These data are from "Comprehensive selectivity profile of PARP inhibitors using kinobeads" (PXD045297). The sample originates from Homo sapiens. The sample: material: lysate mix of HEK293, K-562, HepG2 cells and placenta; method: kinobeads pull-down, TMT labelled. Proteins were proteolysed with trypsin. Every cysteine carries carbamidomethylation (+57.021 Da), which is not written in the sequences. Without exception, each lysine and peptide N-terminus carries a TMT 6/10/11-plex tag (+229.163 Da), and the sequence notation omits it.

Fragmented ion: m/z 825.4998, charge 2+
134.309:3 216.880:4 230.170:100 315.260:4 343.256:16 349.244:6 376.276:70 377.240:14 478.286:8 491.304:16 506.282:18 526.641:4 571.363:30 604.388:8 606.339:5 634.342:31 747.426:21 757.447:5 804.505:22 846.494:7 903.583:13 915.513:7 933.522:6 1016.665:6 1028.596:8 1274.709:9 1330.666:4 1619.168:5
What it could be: {"FEQIVSILDK": 0.99}
Modified residues: only the fixed ones | Formula: C71[13C]8H130N14[15N]2O21 | Precursor mass error: +2.7 ppm | Share of listed intensity explained: 77% | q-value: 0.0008 | Source protein: Ephrin type-A receptor 3 (EPHA3, P29320) | Position in protein: 871-880 | Organism: Homo sapiens | Order not shown by the fragments: none
Matched peaks: tag ion at 230.170, y1 at 376.276, b3 at 634.342, y5 at 804.505, b4 at 747.426, b2 at 506.282, y2 at 491.304, b1 at 377.240, y3 at 604.388, b7-H2O at 1028.596, a2 at 478.286, b6-H2O at 915.513, b5 at 846.494, a1 at 349.244, y7 at 1016.665, b6 at 933.522